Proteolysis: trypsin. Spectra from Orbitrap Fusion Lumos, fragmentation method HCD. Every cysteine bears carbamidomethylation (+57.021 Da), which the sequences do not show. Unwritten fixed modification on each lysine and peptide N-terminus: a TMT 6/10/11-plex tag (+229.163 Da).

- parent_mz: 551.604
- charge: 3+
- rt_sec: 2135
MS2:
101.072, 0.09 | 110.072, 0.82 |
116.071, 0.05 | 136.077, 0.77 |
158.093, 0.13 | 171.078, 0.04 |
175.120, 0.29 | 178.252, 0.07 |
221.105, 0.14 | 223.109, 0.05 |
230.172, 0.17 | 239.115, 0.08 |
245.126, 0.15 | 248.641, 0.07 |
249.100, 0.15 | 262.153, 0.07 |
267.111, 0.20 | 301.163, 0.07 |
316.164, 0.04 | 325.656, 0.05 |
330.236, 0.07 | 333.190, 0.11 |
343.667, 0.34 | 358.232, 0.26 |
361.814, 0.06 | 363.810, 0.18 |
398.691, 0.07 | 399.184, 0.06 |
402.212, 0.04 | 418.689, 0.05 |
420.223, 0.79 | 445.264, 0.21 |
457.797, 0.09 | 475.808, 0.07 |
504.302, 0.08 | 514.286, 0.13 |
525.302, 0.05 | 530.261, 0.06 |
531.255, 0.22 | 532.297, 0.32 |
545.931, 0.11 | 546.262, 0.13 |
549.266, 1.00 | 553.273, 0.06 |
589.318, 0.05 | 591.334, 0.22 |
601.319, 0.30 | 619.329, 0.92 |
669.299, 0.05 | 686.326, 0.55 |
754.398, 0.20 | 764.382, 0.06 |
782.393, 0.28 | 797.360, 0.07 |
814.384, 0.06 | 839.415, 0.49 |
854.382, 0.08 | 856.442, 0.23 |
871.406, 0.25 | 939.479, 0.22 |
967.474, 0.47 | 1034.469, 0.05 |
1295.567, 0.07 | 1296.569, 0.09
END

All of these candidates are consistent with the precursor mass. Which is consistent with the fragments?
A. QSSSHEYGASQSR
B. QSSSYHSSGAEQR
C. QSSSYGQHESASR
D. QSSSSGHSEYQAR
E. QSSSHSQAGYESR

Pick C, QSSSYGQHESASR. Counting the matched b and y ions gives 8 for A, 9 for B, 18 for C, 7 for D and 8 for E.

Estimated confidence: 0.99
Labelled peaks: 549.266 -> y5; 619.329 -> b4; 110.072 -> Imm-H; 420.223 -> y4; 136.077 -> Imm-Y; 686.326 -> y6; 839.415 -> b6; 967.474 -> b7; 343.667 -> y6++; 532.297 -> b3; 601.319 -> b4-H2O; 175.120 -> y1; 782.393 -> b5; 358.232 -> b1; 871.406 -> y8; 591.334 -> a4; 939.479 -> a7; 531.255 -> y5-H2O; 445.264 -> b2; 267.111 -> internal-HE; 754.398 -> a5; 230.172 -> whole tag; 245.126 -> y2-NH3; 249.100 -> internal-HE-H2O; 514.286 -> b3-H2O; 546.262 -> prec-NH3+++ isotope; 158.093 -> y1-NH3; 333.190 -> y3; 545.931 -> prec-NH3+++; 1296.569 -> y12 isotope; 101.072 -> Imm-Q; 239.115 -> internal-HE-CO; 854.382 -> y8-NH3; 504.302 -> a3; 797.360 -> y7-NH3; 262.153 -> y2; 330.236 -> a1; 1295.567 -> y12; 398.691 -> y7-H2O++; 814.384 -> y7; 399.184 -> y7-NH3++; 764.382 -> b5-H2O; 669.299 -> y6-NH3; 1034.469 -> y9; 316.164 -> y3-NH3; 402.212 -> y4-H2O